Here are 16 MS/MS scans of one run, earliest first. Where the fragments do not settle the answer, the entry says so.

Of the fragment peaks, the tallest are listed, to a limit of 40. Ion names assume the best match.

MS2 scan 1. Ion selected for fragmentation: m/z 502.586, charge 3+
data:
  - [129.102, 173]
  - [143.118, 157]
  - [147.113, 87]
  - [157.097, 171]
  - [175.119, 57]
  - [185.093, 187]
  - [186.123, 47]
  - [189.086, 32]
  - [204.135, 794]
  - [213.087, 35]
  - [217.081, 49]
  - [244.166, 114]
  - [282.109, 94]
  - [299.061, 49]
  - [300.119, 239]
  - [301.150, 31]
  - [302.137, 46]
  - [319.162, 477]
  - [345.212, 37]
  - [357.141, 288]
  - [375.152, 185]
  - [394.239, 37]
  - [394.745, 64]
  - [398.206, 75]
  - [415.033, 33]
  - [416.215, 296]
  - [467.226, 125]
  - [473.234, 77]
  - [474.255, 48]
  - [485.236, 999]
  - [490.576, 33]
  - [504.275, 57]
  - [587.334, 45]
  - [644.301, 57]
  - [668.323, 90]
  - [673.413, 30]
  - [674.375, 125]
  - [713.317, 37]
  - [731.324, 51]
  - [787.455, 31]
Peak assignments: y(1)-H2O at 129.102; a(2) at 143.118; y(1) at 147.113; y(2) at 244.166; y(3) at 345.212; y(4) at 474.255; y(5) at 587.334; b(6) at 644.301; y(12)²⁺ at 668.323; y(6) at 674.375; b(7)-H2O at 713.317; b(7) at 731.324
Sequence: GIDRSDSTSLETPK 90%

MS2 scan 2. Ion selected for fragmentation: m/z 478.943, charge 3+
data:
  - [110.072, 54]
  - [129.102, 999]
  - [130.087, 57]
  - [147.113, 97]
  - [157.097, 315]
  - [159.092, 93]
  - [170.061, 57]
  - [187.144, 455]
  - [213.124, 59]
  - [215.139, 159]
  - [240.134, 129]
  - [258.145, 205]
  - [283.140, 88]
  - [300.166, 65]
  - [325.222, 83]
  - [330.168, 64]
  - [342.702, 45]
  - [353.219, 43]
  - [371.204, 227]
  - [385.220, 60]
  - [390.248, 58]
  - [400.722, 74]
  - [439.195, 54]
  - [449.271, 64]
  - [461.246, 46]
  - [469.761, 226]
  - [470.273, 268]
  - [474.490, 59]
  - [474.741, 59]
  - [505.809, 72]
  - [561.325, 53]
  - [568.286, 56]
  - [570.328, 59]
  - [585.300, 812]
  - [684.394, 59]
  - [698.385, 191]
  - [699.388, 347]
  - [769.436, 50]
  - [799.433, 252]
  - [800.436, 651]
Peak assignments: imm(H) at 110.072; y(6)²⁺ at 385.220; y(3) at 390.248; y(7)²⁺ at 449.271; y(8)²⁺ at 505.809; y(9)-H2O²⁺ at 561.325; y(9)²⁺ at 570.328; y(6) at 769.436
Sequence: [Gln->pyro-Glu]-QALEIKHEISKR 90%

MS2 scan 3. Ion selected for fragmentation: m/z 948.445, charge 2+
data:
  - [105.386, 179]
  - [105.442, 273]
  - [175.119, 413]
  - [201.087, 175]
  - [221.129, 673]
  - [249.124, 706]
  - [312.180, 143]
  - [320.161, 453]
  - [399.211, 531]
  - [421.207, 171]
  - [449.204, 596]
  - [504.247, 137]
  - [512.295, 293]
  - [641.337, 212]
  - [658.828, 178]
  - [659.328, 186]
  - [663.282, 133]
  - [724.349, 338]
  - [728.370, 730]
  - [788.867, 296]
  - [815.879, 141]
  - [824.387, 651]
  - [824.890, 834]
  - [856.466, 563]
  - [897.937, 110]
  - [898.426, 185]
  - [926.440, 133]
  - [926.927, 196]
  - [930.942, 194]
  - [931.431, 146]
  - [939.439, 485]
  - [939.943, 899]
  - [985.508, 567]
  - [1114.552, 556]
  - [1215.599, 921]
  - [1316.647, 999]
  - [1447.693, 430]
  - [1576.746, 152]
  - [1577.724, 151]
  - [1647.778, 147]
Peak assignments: y(1) at 175.119; internal-AE at 201.087; a(2) at 221.129; b(2) at 249.124; y(2) at 312.180; b(3) at 320.161; y(3) at 399.211; a(4) at 421.207; b(4) at 449.204; y(4) at 512.295; y(5) at 641.337; y(11)²⁺ at 658.828; y(11)²⁺ M+1 at 659.328; b(6)-H2O at 663.282; y(12)²⁺ at 724.349; y(6) at 728.370; y(13)²⁺ at 788.867; y(14)-NH3²⁺ at 815.879; y(14)²⁺ at 824.387; y(14)²⁺ M+1 at 824.890; y(7) at 856.466; precursor-H2O²⁺ at 939.439; precursor-H2O²⁺ M+1 at 939.943; y(8) at 985.508; y(9) at 1114.552; y(10) at 1215.599; y(11) at 1316.647; y(12) at 1447.693; y(14) at 1647.778
Sequence: TFAEMTTEEKSEISHR 99%

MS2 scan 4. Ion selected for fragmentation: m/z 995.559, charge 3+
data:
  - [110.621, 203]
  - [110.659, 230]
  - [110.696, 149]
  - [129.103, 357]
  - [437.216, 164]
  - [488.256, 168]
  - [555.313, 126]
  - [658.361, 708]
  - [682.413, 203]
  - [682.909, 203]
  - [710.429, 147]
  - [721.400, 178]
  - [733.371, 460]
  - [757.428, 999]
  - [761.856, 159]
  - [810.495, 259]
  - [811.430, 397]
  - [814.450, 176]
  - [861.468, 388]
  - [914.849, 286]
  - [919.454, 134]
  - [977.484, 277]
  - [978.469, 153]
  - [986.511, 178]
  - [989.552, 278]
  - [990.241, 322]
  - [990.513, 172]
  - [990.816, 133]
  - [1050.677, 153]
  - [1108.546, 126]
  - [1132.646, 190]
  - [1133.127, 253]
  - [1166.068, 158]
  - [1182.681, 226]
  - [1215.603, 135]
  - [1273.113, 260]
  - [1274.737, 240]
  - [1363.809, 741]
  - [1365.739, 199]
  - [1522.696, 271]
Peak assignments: b(4) at 437.216; y(12)²⁺ at 682.413; y(12)²⁺ M+1 at 682.909; y(6) at 710.429; b(7) at 721.400; y(15)²⁺ at 810.495; b(16)²⁺ at 811.430; y(26)³⁺ at 914.849; precursor-H2O³⁺ at 989.552; y(9) at 1050.677; y(21)²⁺ at 1132.646; y(24)²⁺ at 1274.737; y(12) at 1363.809
Sequence: LEGHGKVSITLDDAGKPTDVKLHITALR 50%; alternatively LEGHGKVAITLDDSGKPTDVKLHITALR 10%
Another sequence also explains some of the peaks.

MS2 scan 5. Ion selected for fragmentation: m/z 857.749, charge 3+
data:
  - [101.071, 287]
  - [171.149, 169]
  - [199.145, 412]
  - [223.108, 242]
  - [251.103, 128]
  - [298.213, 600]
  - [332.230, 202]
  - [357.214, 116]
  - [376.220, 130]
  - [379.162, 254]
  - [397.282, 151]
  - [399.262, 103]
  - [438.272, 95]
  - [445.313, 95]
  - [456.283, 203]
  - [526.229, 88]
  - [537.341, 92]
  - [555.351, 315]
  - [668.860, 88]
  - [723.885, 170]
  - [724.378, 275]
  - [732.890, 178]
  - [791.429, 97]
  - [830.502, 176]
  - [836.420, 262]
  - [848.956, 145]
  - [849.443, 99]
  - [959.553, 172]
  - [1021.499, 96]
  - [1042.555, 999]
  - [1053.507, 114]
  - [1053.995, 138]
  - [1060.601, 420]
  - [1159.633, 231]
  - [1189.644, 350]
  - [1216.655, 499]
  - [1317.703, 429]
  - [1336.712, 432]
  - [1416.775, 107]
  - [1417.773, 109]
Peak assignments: a(2) at 101.071; y(18)-CH4SO²⁺ at 1021.499; y(18)²⁺ at 1053.507
Sequence: GATVHGHSLRLDENGMM[Oxidation]FDALQR 30%; alternatively GATVHGHSLRLDENGM[Oxidation]MFDALQR 30%
Too few site-determining ions to place the modification firmly.
Further peaks fit a co-eluting peptide: SYQFETESNALIGKK, charge 2, m/z 857.94; its peaks: b(2) at 251.103; y(3) at 332.230; b(3) at 379.162; y(4) at 445.313; b(4) at 526.229; y(9) at 959.553; y(10) at 1060.601; y(11) at 1189.644; y(12) at 1336.712

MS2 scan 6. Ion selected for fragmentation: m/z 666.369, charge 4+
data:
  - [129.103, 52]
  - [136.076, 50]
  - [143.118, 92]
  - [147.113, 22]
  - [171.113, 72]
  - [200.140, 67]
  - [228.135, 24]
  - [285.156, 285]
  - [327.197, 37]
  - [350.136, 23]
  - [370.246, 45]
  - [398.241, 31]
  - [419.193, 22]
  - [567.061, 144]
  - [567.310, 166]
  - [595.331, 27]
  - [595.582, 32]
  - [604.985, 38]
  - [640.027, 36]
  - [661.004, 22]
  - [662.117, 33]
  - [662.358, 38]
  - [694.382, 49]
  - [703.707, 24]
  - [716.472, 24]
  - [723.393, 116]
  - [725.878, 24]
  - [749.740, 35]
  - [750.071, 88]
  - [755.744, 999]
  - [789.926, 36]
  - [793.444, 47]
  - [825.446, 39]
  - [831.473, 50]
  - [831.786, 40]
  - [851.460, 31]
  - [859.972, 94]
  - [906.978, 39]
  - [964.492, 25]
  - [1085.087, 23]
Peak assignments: imm(Y) at 136.076; a(2) at 143.118; b(2) at 171.113; internal-AK at 200.140; internal-LN at 228.135; b(3) at 285.156; y(5)²⁺ at 327.197; a(4) at 370.246; b(4) at 398.241; internal-PSYA at 419.193; y(20)⁴⁺ at 595.331; y(20)⁴⁺ M+1 at 595.582; y(16)³⁺ at 640.027; precursor-NH3⁴⁺ at 662.117; y(17)³⁺ at 694.382; y(18)³⁺ at 723.393; y(19)³⁺ at 755.744; y(20)³⁺ at 793.444; y(14)-NH3²⁺ at 851.460; y(14)²⁺ at 859.972
Sequence: GLNLPSYAKPIVLREENDRPQPR 90%

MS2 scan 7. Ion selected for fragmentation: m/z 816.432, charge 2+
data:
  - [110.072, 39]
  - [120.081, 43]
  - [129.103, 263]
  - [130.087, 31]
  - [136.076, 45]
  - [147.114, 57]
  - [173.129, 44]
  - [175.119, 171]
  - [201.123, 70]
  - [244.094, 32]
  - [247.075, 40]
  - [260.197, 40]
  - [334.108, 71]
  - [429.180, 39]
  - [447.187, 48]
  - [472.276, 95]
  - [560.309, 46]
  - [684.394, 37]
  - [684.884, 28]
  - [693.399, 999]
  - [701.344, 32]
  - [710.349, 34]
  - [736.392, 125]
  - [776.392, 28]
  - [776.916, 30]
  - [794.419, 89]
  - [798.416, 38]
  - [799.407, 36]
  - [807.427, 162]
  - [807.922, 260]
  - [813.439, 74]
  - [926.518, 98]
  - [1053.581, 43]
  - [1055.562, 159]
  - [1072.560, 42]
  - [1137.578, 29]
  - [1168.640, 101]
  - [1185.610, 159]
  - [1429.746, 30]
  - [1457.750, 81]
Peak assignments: internal-SL-CO at 173.129; y(1) at 175.119; internal-SL at 201.123; b(2) at 247.075; b(3) at 334.108; b(4)-H2O at 429.180; b(4) at 447.187; y(8)²⁺ at 472.276; y(5) at 560.309; y(12)-H2O²⁺ at 684.394; y(12)-NH3²⁺ at 684.884; y(12)²⁺ at 693.399; precursor-H2O²⁺ at 807.427; precursor-NH3²⁺ at 807.922; y(7)-NH3 at 813.439; y(8)-NH3 at 926.518; y(9)-NH3 at 1055.562; b(9) at 1072.560; y(10)-NH3 at 1168.640; a(13) at 1429.746; b(13) at 1457.750
Sequence: MDSLLELNRVNTAR 90%

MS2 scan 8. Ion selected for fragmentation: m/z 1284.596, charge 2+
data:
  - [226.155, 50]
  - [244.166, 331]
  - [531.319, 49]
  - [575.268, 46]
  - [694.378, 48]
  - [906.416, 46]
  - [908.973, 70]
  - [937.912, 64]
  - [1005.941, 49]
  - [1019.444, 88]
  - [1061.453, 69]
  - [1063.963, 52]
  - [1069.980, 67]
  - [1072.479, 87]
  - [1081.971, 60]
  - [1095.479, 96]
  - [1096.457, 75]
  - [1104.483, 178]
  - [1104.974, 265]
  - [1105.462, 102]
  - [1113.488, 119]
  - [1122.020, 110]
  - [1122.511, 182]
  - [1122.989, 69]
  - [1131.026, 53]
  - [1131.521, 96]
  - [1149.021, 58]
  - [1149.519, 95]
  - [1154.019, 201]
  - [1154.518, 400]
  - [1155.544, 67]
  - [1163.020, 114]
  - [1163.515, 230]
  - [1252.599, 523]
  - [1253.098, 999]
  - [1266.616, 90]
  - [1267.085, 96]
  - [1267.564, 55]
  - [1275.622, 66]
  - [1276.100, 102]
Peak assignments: y(2)-H2O at 226.155; y(2) at 244.166; y(5) at 531.319; y(6) at 694.378; b(16)²⁺ at 937.912; b(17)²⁺ at 1019.444; b(18)-NH3²⁺ at 1061.453; b(18)²⁺ at 1069.980; b(19)-H2O²⁺ at 1104.483; b(19)-NH3²⁺ at 1104.974; b(19)²⁺ at 1113.488; b(20)-H2O²⁺ at 1154.019; b(20)-NH3²⁺ at 1154.518; b(20)²⁺ at 1163.020; b(20)²⁺ M+1 at 1163.515; precursor-CH4SO²⁺ at 1252.599; precursor-CH4SO²⁺ M+1 at 1253.098; precursor-NH3²⁺ at 1276.100
Sequence: SMGPFMPHRLPESM[Oxidation]MEYTSVPK 20%; alternatively SMGPFM[Oxidation]PHRLPESMMEYTSVPK 15%; alternatively SMGPFMPHRLPESMM[Oxidation]EYTSVPK 15%; alternatively SM[Oxidation]GPFMPHRLPESMMEYTSVPK 5%
Too few site-determining ions to place the modification firmly.

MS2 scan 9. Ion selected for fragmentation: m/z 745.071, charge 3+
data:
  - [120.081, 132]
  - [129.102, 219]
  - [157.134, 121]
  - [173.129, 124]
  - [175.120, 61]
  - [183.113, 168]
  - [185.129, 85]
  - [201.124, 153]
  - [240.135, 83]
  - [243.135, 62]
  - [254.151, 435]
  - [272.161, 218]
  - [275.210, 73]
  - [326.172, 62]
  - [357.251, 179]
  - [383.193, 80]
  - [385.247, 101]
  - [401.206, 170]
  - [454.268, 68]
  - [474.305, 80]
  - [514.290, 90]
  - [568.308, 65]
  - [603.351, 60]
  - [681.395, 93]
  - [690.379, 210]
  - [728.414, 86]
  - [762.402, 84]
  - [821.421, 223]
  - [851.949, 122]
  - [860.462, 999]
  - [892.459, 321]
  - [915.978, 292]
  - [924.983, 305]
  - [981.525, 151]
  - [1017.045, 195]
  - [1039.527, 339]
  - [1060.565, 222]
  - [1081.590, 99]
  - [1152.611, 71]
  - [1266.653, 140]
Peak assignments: imm(F) at 120.081; y(1)-H2O at 129.102; internal-AI-CO at 157.134; a(2) at 173.129; b(2)-H2O at 183.113; internal-AI at 185.129; b(2) at 201.124; internal-IE at 243.135; b(3)-H2O at 254.151; b(3) at 272.161; y(2) at 275.210; internal-EPV at 326.172; a(4) at 357.251; b(4) at 385.247; internal-SAIE at 401.206; internal-PVEK at 454.268; y(4) at 474.305; b(5) at 514.290; internal-PVEKN at 568.308; y(5) at 603.351; internal-PVEKNI at 681.395; y(6) at 690.379; y(13)²⁺ at 762.402; y(7) at 821.421; y(15)-NH3²⁺ at 851.949; y(15)²⁺ at 860.462; y(8) at 892.459; b(17)²⁺ at 915.978; y(16)²⁺ at 924.983; y(17)²⁺ at 981.525; y(18)²⁺ at 1017.045; y(9) at 1039.527; y(19)²⁺ at 1060.565; b(10) at 1081.590; y(10) at 1152.611; y(11) at 1266.653
Sequence: LSAIEPVEKNIFAMSEAQKK 99%

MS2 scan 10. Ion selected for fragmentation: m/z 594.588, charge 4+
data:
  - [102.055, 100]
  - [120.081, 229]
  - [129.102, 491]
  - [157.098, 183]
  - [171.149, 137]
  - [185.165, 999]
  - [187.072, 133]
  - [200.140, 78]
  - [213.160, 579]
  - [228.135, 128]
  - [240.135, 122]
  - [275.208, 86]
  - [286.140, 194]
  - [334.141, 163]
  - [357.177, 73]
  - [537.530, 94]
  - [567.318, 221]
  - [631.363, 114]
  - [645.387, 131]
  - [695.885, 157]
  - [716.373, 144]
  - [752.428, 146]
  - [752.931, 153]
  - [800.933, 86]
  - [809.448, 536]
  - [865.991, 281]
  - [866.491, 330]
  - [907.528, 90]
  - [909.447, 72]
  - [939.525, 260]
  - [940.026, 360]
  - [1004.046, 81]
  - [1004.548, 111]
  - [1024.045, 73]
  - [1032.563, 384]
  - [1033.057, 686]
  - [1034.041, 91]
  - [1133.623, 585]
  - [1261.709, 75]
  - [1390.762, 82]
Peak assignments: imm(E) at 102.055; imm(F) at 120.081; y(1)-H2O at 129.102; internal-VG at 157.098; a(2) at 185.165; internal-GE at 187.072; internal-LN-CO at 200.140; b(2) at 213.160; internal-LN at 228.135; y(2) at 275.208; internal-VGE at 286.140; internal-GEF at 334.141; internal-NIE at 357.177; y(9)²⁺ at 567.318; y(10)²⁺ at 631.363; y(11)²⁺ at 695.885; y(12)²⁺ at 752.428; y(12)²⁺ M+1 at 752.931; y(13)-NH3²⁺ at 800.933; y(13)²⁺ at 809.448; y(14)²⁺ at 865.991; y(14)²⁺ M+1 at 866.491; y(7) at 907.528; y(15)²⁺ at 939.525; y(15)²⁺ M+1 at 940.026; y(16)²⁺ at 1004.046; y(16)²⁺ M+1 at 1004.548; y(17)-NH3²⁺ at 1024.045; y(17)²⁺ at 1032.563; y(17)²⁺ M+1 at 1033.057; y(9) at 1133.623; y(10) at 1261.709; y(11) at 1390.762
Sequence: IVVGEFLNIEKPEYVEQLKK 99%

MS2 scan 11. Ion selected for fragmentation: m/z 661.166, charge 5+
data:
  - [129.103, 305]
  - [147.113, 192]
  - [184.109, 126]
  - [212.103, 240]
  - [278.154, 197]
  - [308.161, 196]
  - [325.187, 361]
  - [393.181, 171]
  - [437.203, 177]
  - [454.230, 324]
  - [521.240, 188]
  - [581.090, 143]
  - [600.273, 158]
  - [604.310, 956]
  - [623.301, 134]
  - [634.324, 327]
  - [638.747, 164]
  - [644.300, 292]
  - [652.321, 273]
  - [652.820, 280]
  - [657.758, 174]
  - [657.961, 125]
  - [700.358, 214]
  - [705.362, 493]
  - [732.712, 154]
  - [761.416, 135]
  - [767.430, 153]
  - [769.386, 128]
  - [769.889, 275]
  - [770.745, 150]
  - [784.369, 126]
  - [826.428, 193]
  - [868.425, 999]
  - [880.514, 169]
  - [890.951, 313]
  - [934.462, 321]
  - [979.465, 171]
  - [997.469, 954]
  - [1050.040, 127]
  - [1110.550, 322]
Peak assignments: y(1)-H2O at 129.103; y(1) at 147.113; precursor-NH3⁵⁺ at 657.758; precursor-NH3⁵⁺ M+1 at 657.961; b(18)³⁺ at 700.358; b(19)³⁺ at 732.712; y(6) at 767.430; b(7) at 784.369; y(7) at 880.514; b(18)²⁺ at 1050.040
Sequence: ISSHEMVPTHEIIPREEIPLLLEKYSIK 60%
Further peaks fit a co-eluting peptide: NPLEYALQDMK, charge 2, m/z 661.33; its peaks: b(2) at 212.103; y(2) at 278.154; b(3) at 325.187; y(3) at 393.181; b(4) at 454.230; y(4) at 521.240; y(5) at 634.324; y(6) at 705.362; y(7) at 868.425; y(8) at 997.469; y(9) at 1110.550

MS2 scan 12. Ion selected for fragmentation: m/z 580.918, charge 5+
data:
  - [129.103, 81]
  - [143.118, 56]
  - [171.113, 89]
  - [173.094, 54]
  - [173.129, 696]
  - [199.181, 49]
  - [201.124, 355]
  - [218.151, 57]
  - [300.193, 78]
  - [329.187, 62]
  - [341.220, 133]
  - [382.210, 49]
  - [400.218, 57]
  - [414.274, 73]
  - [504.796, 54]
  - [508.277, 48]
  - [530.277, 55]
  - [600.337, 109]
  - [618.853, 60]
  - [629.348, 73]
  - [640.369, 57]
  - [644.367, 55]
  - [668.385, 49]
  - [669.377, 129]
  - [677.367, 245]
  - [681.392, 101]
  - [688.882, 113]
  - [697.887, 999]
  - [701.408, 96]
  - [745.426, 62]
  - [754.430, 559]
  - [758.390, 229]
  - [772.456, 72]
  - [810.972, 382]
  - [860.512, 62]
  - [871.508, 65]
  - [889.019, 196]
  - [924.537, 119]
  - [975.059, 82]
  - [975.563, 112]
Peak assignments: y(1)-H2O at 129.103; y(3)²⁺ at 171.113; y(3) at 341.220; b(3)-NH3 at 382.210; b(4) at 530.277; b(5) at 629.348; y(6) at 640.369; y(17)³⁺ at 677.367; b(6) at 758.390
Sequence: IREMVELPMRYPELFDKLGIEPPK 90%
Further peaks fit a co-eluting peptide: SLVATAGVLLGTVEHVKETPVAK, charge 4, m/z 580.59; its peaks: b(2) at 201.124; y(2) at 218.151; b(3) at 300.193; y(4) at 414.274; b(7) at 600.337; y(6) at 644.367; y(7) at 772.456

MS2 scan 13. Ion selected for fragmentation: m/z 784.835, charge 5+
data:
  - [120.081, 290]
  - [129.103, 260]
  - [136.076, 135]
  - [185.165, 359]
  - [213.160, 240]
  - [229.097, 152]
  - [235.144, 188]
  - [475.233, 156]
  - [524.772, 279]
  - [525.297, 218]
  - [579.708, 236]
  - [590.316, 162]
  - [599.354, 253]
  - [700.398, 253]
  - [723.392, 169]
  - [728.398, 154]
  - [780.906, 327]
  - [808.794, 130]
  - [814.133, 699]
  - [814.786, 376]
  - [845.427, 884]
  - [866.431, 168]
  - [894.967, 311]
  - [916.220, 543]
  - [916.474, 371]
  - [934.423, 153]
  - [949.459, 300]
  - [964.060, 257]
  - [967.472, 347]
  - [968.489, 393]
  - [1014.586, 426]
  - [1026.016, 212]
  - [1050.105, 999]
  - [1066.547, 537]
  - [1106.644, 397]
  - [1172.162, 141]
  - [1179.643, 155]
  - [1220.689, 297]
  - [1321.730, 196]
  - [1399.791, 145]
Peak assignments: imm(F) at 120.081; y(1)-H2O at 129.103; internal-VI-CO at 185.165; internal-VI at 213.160; y(19)³⁺ at 700.398; y(22)³⁺ at 814.133; b(8) at 866.431; b(9)-H2O at 949.459; y(17)²⁺ at 964.060; b(9) at 967.472; y(18)²⁺ at 1014.586; y(19)²⁺ at 1050.105; b(10) at 1066.547; y(20)²⁺ at 1106.644; y(21)²⁺ at 1172.162; b(11) at 1179.643; y(22)²⁺ at 1220.689; y(24)²⁺ at 1321.730
Sequence: VPQVTPEDTVIVSDPMIATGSTLIHVLKEFKDSKPK 90%

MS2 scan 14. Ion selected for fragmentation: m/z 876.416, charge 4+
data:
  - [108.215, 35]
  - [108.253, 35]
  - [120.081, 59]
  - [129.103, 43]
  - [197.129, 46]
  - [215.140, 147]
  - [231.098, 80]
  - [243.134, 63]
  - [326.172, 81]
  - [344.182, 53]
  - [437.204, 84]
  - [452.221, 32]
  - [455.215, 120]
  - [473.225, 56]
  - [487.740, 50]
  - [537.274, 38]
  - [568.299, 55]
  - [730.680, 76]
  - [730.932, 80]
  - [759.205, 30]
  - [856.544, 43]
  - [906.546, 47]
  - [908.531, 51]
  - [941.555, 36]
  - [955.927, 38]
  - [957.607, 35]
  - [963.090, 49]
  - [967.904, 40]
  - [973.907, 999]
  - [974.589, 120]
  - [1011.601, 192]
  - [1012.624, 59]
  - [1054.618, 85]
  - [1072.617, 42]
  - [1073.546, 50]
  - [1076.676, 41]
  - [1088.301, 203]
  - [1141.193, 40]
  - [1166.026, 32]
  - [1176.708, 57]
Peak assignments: b(2)-NH3²⁺ at 120.081; y(1)-H2O at 129.103; b(8)²⁺ at 452.221; b(9)²⁺ at 487.740; b(10)²⁺ at 537.274; y(16)²⁺ at 955.927; b(10) at 1073.546; y(20)²⁺ at 1166.026
Sequence: VRGEGEQFAVVFAAMGITGEESNYFM[Oxidation]DEFKK 50%; alternatively VRGEGEQFAVVFAAM[Oxidation]GITGEESNYFMDEFKK 10%
Too few site-determining ions to place the modification firmly.
Further peaks fit a co-eluting peptide: ELTELPVEELAEKVIAGEIKIKDTPIKPVFR, charge 4, m/z 877.01; its peaks: b(2) at 243.134; b(3) at 344.182; b(4) at 473.225; y(7) at 856.544; y(9) at 1072.617

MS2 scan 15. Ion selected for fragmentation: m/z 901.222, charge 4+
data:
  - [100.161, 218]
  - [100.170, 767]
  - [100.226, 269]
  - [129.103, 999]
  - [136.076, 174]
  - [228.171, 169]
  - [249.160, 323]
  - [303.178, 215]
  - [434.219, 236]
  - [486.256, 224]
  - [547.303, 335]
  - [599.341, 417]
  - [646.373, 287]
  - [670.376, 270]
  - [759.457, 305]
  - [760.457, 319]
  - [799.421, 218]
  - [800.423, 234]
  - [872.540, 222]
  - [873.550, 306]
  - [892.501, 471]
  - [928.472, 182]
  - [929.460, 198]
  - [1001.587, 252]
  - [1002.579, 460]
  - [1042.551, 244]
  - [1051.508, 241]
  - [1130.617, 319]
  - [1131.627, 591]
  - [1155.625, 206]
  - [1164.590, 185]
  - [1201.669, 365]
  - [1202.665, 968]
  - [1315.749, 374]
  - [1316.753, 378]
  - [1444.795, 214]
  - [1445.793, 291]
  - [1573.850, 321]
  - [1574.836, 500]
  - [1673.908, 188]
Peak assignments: y(1)-H2O at 129.103; imm(Y) at 136.076; a(2) at 249.160; b(14)²⁺ at 799.421; b(27)³⁺ at 1042.551; y(9) at 1051.508; y(10) at 1164.590
Sequence: YILATVHRAENTDIKENLENIINAFIESNEK 60%
Further peaks fit a co-eluting peptide: KVEELAEEIIVLMGAR, charge 2, m/z 900.50; its peaks: b(2) at 228.171; y(3) at 303.178; y(4) at 434.219; b(4) at 486.256; y(5) at 547.303; b(5) at 599.341; y(6) at 646.373; b(6) at 670.376; y(7) at 759.457; y(8) at 872.540; y(9) at 1001.587; y(10) at 1130.617; y(11) at 1201.669

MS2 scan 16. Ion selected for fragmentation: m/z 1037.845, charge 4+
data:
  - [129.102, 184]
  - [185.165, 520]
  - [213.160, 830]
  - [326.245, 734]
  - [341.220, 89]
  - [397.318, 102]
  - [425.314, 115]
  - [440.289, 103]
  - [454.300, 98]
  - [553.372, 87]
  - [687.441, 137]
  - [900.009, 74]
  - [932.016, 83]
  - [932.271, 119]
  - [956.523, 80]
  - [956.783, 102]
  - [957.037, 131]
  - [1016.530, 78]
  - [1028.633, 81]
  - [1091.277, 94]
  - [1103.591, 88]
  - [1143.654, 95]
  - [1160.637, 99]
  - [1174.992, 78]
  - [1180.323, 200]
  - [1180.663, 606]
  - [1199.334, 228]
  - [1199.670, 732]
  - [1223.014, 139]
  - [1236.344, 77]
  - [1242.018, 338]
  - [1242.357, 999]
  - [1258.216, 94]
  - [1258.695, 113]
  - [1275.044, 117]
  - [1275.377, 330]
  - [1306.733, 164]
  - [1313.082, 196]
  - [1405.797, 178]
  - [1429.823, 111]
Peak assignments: y(1)-H2O at 129.102; a(2) at 185.165; b(2) at 213.160; b(3) at 326.245; internal-LVGA at 341.220; a(4) at 397.318; b(4) at 425.314; b(6) at 553.372; y(6) at 687.441; y(9) at 1028.633; y(10) at 1143.654; b(13)-H2O at 1160.637; y(33)³⁺ at 1180.323; y(33)³⁺ M+1 at 1180.663; y(34)³⁺ at 1199.334; y(34)³⁺ M+1 at 1199.670; y(35)³⁺ at 1223.014; y(36)³⁺ at 1242.018; y(36)³⁺ M+1 at 1242.357; y(23)²⁺ at 1258.216; y(37)³⁺ at 1275.044; y(37)³⁺ M+1 at 1275.377; y(11) at 1306.733; y(12) at 1405.797
Sequence: VILVGAGPGDEGLITLKGVEAIKNADVIVYDDLIGEKLLK 90%

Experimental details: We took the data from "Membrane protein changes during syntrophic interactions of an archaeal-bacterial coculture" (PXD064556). Species listed for the study: Nitratidesulfovibrio vulgaris str. Hildenborough and Methanococcus maripaludis S2. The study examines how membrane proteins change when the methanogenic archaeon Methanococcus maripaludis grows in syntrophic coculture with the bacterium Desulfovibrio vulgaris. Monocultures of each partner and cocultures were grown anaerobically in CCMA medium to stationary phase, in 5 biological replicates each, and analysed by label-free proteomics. Conditions of this sample: treatment: monoculture; material: whole cells; medium: CCMA medium, anaerobic, 37 °C; time: stationary phase. For digestion, trypsin was used. Run on Orbitrap Exploris 480, fragmented with HCD.